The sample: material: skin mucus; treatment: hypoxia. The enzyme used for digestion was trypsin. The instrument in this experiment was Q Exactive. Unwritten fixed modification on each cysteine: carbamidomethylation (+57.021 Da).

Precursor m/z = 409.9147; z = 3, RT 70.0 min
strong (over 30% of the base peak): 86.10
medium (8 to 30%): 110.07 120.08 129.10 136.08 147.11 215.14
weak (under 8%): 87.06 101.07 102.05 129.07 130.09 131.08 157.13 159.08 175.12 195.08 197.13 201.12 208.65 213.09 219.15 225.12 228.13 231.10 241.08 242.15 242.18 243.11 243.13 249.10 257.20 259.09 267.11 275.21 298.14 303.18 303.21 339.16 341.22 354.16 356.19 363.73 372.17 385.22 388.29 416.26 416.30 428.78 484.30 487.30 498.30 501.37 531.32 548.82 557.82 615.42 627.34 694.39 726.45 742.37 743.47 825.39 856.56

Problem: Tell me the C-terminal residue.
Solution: K = lysine.

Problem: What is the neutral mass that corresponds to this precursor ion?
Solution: M = (m/z − 1.00728) × 3 = 1226.722 Da.

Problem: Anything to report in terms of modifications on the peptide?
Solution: No.

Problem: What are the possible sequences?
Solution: IEELQNLLKK
How sure: firm, 99%
Could also be: nothing close

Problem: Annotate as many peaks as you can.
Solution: 86.10: L/I immonium; 87.06: N immonium; 101.07: Q immonium; 102.05: E immonium; 129.10: y1-H2O; 130.09: y1-NH3; 147.11: y1; 215.14: a2; 225.12: b2-H2O; 228.13: NL internal; 231.10: EE-CO internal; 241.08: EE-H2O internal; 242.15: LQ internal; 242.18: LK internal; 243.11: QN internal; 243.13: b2; 257.20: y2-H2O; 259.09: EE internal; 275.21: y2; 341.22: NLL internal; 354.16: b3-H2O; 356.19: LQN internal; 363.73: y6-NH3 2+; 372.17: b3; 388.29: y3; 428.78: y7 2+; 484.30: y8-H2O 2+; 501.37: y4; 548.82: y9-H2O 2+; 557.82: y9 2+; 615.42: y5; 726.45: y6-NH3; 743.47: y6; 856.56: y7